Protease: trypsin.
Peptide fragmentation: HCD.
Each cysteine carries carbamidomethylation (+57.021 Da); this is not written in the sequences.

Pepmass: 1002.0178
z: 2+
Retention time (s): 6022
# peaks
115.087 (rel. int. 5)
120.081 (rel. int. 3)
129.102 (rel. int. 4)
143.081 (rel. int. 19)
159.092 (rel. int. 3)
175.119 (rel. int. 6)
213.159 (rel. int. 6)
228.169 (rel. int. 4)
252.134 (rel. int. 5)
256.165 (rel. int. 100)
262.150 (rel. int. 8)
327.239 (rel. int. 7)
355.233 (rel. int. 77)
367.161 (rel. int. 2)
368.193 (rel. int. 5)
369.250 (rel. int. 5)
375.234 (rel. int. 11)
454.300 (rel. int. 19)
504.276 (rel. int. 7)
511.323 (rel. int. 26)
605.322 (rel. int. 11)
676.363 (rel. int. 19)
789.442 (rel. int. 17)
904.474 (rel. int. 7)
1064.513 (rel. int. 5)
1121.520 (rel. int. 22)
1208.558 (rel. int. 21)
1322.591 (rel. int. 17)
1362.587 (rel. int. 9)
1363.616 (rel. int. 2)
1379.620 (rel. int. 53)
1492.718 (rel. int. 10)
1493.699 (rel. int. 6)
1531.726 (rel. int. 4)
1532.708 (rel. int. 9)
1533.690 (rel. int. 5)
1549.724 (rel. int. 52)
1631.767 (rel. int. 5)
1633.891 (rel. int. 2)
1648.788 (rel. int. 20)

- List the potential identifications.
  [+43.0058]-VLVVGLGNSGCDIATELSR
Match confidence: 0.99

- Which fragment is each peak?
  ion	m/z
a1	115.09
b1	143.08
y1	175.12
internal LV	213.16
a2	228.17
b2	256.17
y2	262.15
a3	327.24
b3	355.23
internal LVVG	369.25
y3	375.23
b4	454.30
y4	504.28
b5	511.32
y5	605.32
y6	676.36
y7	789.44
y8	904.47
y9	1064.51
y10	1121.52
y11	1208.56
y12	1322.59
y13-17	1362.59
y13	1379.62
y14	1492.72
y15-18	1531.73
y15-17	1532.71
y15	1549.72
y16-17	1631.77
y16	1648.79

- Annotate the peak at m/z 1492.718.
  Ion: y14. m/z: 1492.718. Corresponds to the last 14 residues (LGNSGCDIATELSR), charge 1+.

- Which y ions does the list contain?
  y1, y2, y3, y4, y5, y6, y7, y8, y9, y10, y11, y12, y13, y14, y15 and y16.

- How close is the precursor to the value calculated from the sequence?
  The calculated m/z equals 1002.0149; accordingly, the error equals +2.8 ppm.

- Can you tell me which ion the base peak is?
  m/z 256.165 = b2; the first 2 residues (VL), charge 1+.